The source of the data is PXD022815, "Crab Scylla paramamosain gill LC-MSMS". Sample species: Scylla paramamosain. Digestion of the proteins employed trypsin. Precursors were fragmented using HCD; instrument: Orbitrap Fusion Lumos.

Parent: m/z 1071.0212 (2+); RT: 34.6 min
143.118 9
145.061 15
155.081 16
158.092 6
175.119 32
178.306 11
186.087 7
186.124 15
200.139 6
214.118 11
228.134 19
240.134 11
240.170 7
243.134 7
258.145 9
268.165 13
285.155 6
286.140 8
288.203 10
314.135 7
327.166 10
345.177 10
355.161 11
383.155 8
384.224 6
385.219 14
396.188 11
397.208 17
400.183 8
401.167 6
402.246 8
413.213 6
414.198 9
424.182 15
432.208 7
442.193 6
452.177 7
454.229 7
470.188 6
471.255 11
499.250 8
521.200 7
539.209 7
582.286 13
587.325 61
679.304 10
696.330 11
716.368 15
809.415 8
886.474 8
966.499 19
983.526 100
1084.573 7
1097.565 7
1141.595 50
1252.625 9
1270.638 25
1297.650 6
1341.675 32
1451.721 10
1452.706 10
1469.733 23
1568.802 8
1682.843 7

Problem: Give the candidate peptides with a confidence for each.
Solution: {"SSNGINVQAEGTPGIEGQNIR": "90%"}

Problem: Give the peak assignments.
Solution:
  155.08 internal PG
  158.09 y1-17
  175.12 y1
  186.09 internal GQ
  186.12 internal NV-28
  200.14 internal IN-28
  214.12 internal NV
  228.13 internal IN
  243.13 internal IE
  268.17 internal PGI
  285.16 internal NGI
  288.20 y2
  384.22 internal GINV
  385.22 y3-17
  397.21 internal PGIE
  402.25 y3
  413.21 internal NVQA
  442.19 b5-17
  454.23 internal PGIEG
  582.29 internal PGIEGQ
  587.33 y5
  716.37 y6
  886.47 y8
  966.50 y9-17
  983.53 y9
  1084.57 y10
  1141.60 y11
  1252.63 y12-18
  1270.64 y12
  1341.68 y13
  1451.72 y14-18
  1452.71 y14-17
  1469.73 y14
  1568.80 y15
  1682.84 y16